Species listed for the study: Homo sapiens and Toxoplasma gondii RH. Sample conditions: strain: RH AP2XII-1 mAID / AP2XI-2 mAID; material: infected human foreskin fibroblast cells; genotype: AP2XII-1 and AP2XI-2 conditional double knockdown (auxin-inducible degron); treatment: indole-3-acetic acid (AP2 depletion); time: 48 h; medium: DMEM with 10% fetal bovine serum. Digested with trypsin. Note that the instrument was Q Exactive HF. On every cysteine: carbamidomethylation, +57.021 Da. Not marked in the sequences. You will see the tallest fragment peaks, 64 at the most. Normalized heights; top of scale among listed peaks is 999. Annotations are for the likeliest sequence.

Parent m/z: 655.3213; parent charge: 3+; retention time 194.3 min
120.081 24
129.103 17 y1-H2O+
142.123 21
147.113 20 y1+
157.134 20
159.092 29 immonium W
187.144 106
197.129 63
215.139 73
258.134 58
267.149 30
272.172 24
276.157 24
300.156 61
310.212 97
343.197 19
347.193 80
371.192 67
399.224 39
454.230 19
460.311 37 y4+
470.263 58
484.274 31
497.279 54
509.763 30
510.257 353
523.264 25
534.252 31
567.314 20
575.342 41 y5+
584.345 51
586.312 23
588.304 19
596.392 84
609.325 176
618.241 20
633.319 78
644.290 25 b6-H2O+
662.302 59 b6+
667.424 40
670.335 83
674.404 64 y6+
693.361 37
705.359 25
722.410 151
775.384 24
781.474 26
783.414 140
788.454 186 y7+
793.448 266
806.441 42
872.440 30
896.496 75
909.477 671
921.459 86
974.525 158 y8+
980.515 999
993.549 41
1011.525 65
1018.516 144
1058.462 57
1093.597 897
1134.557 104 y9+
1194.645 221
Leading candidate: IVCTMGPACWNVDTLVK
Est. probability: 90%
Modifications: only the fixed ones
Molecular formula: C85H138N22O25S3
Calculated mass: 1962.9366 Da
Intensity explained: 11%
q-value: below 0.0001
Protein: Pyruvate kinase (BN1205_077720, A0A0F7UWM4)
Organism: Toxoplasma gondii
Apparently also in the isolation window: LTLADALVYAEK (2+), giving b2+ 215.139, y2+ 276.157, y3+ 347.193, y4+ 510.257, y5+ 609.325, y6+ 722.410, y7+ 793.448